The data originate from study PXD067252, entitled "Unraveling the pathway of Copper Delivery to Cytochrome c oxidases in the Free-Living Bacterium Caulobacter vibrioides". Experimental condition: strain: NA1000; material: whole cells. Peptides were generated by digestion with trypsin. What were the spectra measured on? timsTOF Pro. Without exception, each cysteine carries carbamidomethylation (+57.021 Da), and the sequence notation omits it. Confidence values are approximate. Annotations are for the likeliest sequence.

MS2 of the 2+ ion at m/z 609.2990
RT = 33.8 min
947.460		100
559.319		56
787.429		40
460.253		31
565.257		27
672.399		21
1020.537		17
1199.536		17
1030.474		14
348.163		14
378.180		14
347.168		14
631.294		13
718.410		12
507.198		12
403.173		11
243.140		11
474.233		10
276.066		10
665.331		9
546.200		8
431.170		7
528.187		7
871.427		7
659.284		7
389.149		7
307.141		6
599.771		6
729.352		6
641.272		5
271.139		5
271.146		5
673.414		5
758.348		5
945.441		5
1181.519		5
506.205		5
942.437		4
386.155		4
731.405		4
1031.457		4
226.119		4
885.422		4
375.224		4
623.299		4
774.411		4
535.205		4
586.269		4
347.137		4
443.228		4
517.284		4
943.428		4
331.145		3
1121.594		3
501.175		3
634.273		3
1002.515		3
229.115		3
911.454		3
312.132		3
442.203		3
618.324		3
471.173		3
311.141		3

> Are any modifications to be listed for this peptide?
No, there is none to report.

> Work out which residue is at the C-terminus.
R (arginine).

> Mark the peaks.
347.168  y3
460.253  y4
559.319  y5
672.399  y6
787.429  y7
947.460  y8
474.233  y8(2+)
271.139  b4
431.170  b5
546.200  b6
659.284  b7
758.348  b8
871.427  b9
443.228  y4-NH3
528.187  b6-H2O
641.272  b7-H2O
403.173  a5
276.066  internal CD
389.149  internal CDI

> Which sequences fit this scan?
GGGVCDIVLGDR (confidence 99%)